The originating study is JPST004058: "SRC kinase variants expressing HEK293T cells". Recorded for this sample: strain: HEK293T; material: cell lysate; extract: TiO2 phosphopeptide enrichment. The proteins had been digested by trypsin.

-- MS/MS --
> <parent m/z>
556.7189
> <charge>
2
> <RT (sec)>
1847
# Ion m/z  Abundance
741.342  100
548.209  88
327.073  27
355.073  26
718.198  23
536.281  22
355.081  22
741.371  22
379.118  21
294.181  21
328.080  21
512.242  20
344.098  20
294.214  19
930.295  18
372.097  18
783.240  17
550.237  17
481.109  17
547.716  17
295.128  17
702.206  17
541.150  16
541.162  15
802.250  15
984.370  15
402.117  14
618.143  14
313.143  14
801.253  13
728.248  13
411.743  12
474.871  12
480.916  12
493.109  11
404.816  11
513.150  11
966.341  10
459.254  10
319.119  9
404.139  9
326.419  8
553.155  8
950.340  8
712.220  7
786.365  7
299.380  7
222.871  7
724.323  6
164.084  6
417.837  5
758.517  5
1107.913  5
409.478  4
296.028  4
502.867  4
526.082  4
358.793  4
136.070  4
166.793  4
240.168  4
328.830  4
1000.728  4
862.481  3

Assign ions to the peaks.
ion	m/z
y2 +FK	294.181
y5 +WC[+57.0215]T	741.342
y6 +Y[+79.9663]	984.370
b2 +QY[+79.9663]	372.097
b4 +WC[+57.0215]	718.198
b6 +TF	966.341
y5-NH3	724.323
b2-NH3	355.073
b3-NH3	541.150
b5-H2O	801.253
a2	344.098
p-H2O²⁺	547.716
p-NH3²⁺	548.209

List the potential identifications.
  QY[+79.9663]WC[+57.0215]TFK: highly likely, 95%

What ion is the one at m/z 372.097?
The ion at m/z 372.097 is b2, corresponding to the first 2 residues (QY), charge 1+.

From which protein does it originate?
Fermitin family homolog 2 (FERMT2, Q96AC1), residues 394 to 400.

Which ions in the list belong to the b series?
b2, b4 and b6.